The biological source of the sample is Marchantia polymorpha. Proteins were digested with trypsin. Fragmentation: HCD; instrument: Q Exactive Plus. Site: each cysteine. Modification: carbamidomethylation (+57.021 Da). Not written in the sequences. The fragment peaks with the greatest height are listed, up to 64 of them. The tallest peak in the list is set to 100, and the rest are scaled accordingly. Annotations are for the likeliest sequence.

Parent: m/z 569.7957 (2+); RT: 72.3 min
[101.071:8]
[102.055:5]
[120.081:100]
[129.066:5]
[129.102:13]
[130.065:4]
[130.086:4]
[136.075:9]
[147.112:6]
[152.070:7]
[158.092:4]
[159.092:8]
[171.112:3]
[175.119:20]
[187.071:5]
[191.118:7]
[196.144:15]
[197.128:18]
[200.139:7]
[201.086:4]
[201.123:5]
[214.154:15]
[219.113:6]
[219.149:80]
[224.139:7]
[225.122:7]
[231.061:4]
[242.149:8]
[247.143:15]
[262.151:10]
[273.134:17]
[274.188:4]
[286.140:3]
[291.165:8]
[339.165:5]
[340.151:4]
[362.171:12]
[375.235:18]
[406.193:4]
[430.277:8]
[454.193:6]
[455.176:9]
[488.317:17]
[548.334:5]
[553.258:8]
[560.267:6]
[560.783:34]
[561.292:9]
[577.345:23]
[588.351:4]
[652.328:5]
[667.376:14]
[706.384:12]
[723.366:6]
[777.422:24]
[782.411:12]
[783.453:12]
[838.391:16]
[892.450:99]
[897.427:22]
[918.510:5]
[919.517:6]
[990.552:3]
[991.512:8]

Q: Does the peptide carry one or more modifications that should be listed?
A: The answer is no.

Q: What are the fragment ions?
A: 175.119 = y1 | 274.188 = y2 | 430.277 = y4 | 577.345 = y5 | 706.384 = y6 | 777.422 = y7 | 892.450 = y8 | 991.512 = y9 | 247.143 = b2 | 362.171 = b3 | 158.092 = y1-NH3 | 219.149 = a2 | 187.071 = int. DA | 201.086 = int. AE | 286.140 = int. VDA | 102.055 = immonium E | 120.081 = immonium F

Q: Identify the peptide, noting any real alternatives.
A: FVDAEFGVVR, confident